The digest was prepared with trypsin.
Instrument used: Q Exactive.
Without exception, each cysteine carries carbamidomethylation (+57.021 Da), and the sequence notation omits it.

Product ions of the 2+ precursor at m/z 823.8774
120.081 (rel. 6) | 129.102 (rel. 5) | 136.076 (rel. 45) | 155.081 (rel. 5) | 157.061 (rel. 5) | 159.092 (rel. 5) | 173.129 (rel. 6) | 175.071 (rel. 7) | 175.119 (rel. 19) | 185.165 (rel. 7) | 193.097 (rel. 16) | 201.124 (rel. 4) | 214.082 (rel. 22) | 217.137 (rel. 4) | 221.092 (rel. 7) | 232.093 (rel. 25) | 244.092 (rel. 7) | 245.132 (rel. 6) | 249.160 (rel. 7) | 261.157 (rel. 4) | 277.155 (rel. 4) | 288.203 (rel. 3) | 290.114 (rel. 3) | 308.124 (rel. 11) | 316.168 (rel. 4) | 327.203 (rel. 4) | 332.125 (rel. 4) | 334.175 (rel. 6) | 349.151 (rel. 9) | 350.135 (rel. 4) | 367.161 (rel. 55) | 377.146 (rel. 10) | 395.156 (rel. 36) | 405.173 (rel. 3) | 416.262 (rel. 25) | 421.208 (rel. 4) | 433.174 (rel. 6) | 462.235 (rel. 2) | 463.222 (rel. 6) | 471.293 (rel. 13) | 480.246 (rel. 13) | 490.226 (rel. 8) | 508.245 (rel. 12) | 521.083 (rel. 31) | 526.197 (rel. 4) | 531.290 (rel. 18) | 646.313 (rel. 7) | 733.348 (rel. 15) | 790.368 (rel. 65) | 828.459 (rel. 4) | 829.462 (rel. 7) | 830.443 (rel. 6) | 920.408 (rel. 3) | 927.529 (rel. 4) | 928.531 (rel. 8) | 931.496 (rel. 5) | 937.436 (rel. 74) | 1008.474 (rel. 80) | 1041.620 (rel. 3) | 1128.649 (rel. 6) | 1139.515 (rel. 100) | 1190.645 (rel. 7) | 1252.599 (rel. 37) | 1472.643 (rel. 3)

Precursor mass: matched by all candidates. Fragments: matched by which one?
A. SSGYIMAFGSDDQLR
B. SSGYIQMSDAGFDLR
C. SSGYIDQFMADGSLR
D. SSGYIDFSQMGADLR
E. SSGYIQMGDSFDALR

A, that is, SSGYIMAFGSDDQLR. Number of matched b and y ions: 16 for A, 9 for B, 9 for C, 10 for D and 9 for E.

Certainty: 99%
What each peak is: 120.081: Imm-F | 136.076: Imm-Y | 157.061: b_2-H2O | 175.071: b_2 | 175.119: y_1 | 193.097: int(GY-CO) | 214.082: b_3-H2O | 217.137: int(IM-CO) | 221.092: int(GY) | 232.093: b_3 | 244.092: int(DQ) | 245.132: int(IM) | 249.160: int(YI-CO) | 277.155: int(YI) | 288.203: y_2 | 290.114: int(SGY-H2O) | 308.124: int(SGY) | 316.168: int(IMA) | 334.175: int(GYI) | 367.161: a_4 | 377.146: b_4-H2O | 395.156: b_4 | 416.262: y_3 | 421.208: int(SGYI) | 480.246: a_5 | 490.226: b_5-H2O | 508.245: b_5 | 531.290: y_4 | 646.313: y_5 | 733.348: y_6 | 790.368: y_7 | 920.408: y_8-NH3 | 937.436: y_8 | 1008.474: y_9 | 1139.515: y_10 | 1252.599: y_11 | 1472.643: b_14
Likely also present: SIGPYSLVTQQPLGGK [z=2] - 201.124: b_2 | 261.157: y_3 | 471.293: y_5 | 828.459: y_8 | 927.529: y_9